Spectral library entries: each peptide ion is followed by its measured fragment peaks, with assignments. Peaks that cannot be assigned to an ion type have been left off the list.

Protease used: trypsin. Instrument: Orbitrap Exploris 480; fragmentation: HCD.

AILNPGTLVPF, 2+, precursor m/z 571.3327
120.08=12 "imm F"
157.13=9 "a2"
166.09=2 "y1"
185.13=8 "b2"
238.12=2 "internal PGT-H2O"
256.13=3 "internal PGT"
263.14=100 "y2"
298.21=2 "b3"
341.22=3 "internal ILN"
362.20=2 "y3"
369.21=8 "internal PGTL"
412.25=2 "b4"
468.28=7 "internal PGTLV"
649.37=2 "b7-H2O"
650.35=4 "b7-NH3"
667.38=3 "b7"
762.44=3 "b8-H2O"
763.44=4 "b8-NH3"
780.45=5 "b8"
862.50=4 "b9-NH3"
879.52=2 "b9"
Chance of being right: 99%

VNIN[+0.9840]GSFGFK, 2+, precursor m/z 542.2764
120.08=100 "imm F"
129.10=67 "y1-H2O"
130.09=47 "y1-NH3"
147.11=50 "y1"
186.12=12 "a2"
197.09=19 "b2-NH3"
214.12=76 "b2"
294.18=10 "y2"
351.20=12 "y3"
498.27=8 "y4"
642.32=19 "y6"
757.35=88 "y7"
870.44=49 "y8"
967.46=14 "y9-NH3"
984.48=18 "y9"
Chance of being right: 99%

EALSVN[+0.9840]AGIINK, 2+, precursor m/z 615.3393
102.05=24 "a1"
129.10=70 "y1-H2O"
130.09=19 "y1-NH3"
147.11=45 "y1"
173.09=37 "a2"
183.08=24 "b2-H2O"
201.09=66 "b2"
244.13=10 "y2-NH3"
261.16=32 "y2"
296.16=15 "b3-H2O"
314.17=12 "b3"
374.24=27 "y3"
383.19=26 "b4-H2O"
544.35=16 "y5"
730.41=100 "y7"
829.48=40 "y8"
898.50=8 "y9-H2O"
916.51=64 "y9"
1029.60=15 "y10"
Chance of being right: 95%

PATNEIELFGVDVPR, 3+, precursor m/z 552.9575
102.05=19 "imm E"
120.08=100 "imm F"
169.10=5 "b2"
175.12=13 "y1"
272.17=7 "y2"
371.24=8 "y3"
486.27=16 "y4"
513.23=11 "b5"
585.34=6 "y5"
626.32=5 "b6"
642.36=34 "y6"
755.36=16 "b7"
789.42=17 "y7"
868.43=7 "b8"
902.51=5 "y8"
Chance of being right: 99%